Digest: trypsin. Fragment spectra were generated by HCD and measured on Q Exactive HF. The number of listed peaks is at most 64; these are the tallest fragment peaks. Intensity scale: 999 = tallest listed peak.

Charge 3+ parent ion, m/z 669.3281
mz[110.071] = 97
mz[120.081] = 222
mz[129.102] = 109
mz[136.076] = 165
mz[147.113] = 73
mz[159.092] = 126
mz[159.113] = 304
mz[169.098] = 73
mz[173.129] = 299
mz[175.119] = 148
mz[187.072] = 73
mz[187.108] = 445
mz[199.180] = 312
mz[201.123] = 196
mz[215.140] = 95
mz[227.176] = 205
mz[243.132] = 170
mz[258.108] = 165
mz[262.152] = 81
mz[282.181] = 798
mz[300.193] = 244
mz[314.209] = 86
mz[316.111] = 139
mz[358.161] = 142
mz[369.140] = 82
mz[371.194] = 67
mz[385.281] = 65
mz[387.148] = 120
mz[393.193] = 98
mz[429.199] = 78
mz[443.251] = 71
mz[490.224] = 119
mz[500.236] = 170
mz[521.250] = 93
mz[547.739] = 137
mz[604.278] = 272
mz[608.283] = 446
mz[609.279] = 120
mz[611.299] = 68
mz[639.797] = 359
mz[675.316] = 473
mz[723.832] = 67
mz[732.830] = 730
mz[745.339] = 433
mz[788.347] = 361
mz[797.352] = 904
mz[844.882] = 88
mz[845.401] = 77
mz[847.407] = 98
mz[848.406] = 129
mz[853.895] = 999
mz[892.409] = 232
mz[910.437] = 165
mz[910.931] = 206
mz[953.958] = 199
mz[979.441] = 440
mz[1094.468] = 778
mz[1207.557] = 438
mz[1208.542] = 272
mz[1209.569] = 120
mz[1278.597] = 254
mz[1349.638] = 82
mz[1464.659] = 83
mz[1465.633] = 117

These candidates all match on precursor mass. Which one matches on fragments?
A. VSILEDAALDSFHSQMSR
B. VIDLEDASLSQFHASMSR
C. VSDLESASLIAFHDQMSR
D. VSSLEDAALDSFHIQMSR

Answer A: VSILEDAALDSFHSQMSR.

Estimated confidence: very strong
Peak annotations: 110.071: imm(H), 120.081: imm(F), 159.113: a2, 169.098: b2-H2O, 173.129: internal SI-CO, 175.119: y1, 187.072: internal DA, 187.108: b2, 199.180: internal IL-CO, 201.123: internal SI, 215.140: internal LE-CO, 227.176: internal IL, 243.132: internal LE, 258.108: internal DAA, 262.152: y2, 282.181: b3-H2O, 300.193: b3, 314.209: internal SIL, 316.111: internal EDA, 358.161: internal LED, 371.194: internal DAAL, 387.148: internal EDAA, 393.193: y3, 429.199: internal LEDA, 443.251: internal SILE, 490.224: y8^2, 521.250: y4, 547.739: y9^2, 604.278: y10^2, 608.283: y5, 639.797: y11^2, 675.316: y12^2, 723.832: y13-H2O^2, 732.830: y13^2, 745.339: y6, 788.347: y14-H2O^2, 797.352: y14^2, 844.882: y15-H2O^2, 853.895: y15^2, 892.409: y7, 910.437: y16^2, 910.931: y16^2 M+1, 953.958: y17^2, 979.441: y8, 1094.468: y9, 1207.557: y10, 1278.597: y11, 1349.638: y12, 1464.659: y13